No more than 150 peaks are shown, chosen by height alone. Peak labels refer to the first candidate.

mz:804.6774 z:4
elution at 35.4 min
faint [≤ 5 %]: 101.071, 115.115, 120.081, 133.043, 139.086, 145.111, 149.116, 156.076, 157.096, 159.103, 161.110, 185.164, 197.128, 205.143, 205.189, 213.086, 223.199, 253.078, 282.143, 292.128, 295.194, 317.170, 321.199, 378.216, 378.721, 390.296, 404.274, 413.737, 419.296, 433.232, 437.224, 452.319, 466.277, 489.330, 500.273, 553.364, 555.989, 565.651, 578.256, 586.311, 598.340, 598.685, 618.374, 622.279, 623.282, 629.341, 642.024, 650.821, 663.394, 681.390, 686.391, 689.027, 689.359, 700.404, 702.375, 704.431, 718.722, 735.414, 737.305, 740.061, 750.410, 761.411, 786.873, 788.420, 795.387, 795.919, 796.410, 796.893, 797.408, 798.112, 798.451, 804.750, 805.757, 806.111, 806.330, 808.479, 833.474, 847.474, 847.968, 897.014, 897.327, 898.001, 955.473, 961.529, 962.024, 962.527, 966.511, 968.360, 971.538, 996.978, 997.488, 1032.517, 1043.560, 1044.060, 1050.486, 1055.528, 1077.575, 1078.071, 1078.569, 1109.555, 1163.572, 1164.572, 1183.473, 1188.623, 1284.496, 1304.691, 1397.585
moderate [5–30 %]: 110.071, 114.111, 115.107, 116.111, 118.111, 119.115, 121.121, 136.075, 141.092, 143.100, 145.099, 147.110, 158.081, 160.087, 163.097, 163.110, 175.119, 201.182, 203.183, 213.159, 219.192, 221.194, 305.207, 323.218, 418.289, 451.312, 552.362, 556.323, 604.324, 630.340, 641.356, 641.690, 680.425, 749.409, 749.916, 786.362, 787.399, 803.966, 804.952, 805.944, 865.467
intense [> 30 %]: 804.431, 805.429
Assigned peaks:
  451.312 y1
  552.362 y2
  680.425 y3
  808.479 y4
  971.538 y5
  797.408 y17+++
  418.289 b1
  489.330 b2
  618.374 b3
  378.216 b4++
  413.737 b5++
  749.409 b11++
  847.474 b13++
  897.014 b14++
  598.340 b14+++
  961.529 b15++
  641.356 b15+++
  663.394 y3-NH3
  390.296 a1
  101.071 imm. Q
  110.071 imm. H
  133.043 imm. C(cam)
  136.075 imm. Y
  114.111 reporter
  115.107 reporter
  115.115 reporter
  116.111 reporter
  118.111 reporter
  119.115 reporter
  121.121 reporter
  378.721 b4++ isotope
  419.296 b1 isotope
  452.319 y1 isotope
  553.364 y2 isotope
  641.690 b15+++ isotope
  642.024 b15+++ 2nd isotope
  749.916 b11++ isotope
  750.410 b11++ 2nd isotope
  962.024 b15++ isotope
  962.527 b15++ 2nd isotope
Possible identities:
1. [iTRAQ8plex]-LAEHALLHGNHPVVEYC[Carbamidomethyl]YQQTK[iTRAQ8plex] (confidence 99%)
Mods: an iTRAQ 8-plex tag on the N-terminus, carbamidomethylation on C17 and an iTRAQ 8-plex tag on K22 | Calculated mass: 3214.6807 Da | Mass error: -0.1 ppm | Explained intensity: 33% | Cleavages seen: 14 of 21 | Source protein: Coatomer subunit alpha (C7M84_017565, A0A3R7NR42)

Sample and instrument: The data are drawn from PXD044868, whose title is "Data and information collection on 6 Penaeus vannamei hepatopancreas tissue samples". This sample is of Penaeus vannamei origin. Protein digestion was performed with trypsin. Instrument | Q Exactive HF.